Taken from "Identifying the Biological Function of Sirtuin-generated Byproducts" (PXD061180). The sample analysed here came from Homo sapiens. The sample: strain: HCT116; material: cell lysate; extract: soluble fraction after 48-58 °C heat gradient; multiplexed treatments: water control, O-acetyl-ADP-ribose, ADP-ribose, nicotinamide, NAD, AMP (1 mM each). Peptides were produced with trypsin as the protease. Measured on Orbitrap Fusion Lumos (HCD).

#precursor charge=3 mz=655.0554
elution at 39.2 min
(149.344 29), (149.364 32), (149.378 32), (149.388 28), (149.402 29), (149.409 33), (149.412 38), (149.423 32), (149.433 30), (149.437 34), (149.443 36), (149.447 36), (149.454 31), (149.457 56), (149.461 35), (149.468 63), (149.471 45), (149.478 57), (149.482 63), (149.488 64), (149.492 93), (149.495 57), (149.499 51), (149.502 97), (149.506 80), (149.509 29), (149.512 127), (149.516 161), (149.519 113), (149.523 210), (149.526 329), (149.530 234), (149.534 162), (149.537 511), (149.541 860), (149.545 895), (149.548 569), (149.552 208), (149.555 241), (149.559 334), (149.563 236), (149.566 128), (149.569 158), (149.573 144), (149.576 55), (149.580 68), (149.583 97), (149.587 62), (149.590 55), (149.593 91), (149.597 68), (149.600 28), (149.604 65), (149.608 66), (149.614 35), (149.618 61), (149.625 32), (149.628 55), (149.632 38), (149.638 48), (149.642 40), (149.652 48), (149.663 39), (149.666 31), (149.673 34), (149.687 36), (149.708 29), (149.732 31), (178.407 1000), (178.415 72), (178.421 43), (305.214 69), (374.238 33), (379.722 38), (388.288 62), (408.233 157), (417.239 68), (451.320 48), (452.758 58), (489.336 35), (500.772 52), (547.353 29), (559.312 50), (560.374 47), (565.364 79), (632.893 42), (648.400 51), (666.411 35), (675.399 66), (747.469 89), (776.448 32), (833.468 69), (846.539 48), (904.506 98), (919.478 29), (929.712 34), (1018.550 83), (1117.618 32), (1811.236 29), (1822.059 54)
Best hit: (+304.21)-AIADTGANVVVT(-18.01)GGK(+304.21) (confidence 35%)
Fragment annotation:
  451.320 y1
  565.364 y3
  648.400 y4
  747.469 y5
  374.238 y5(2+)
  846.539 y6
  489.336 b2
  560.374 b3
  675.399 b4
  776.448 b5
  833.468 b6
  904.506 b7
  1018.550 b8
  1117.618 b9
  547.353 y3-H2O
  305.214 cleaved tag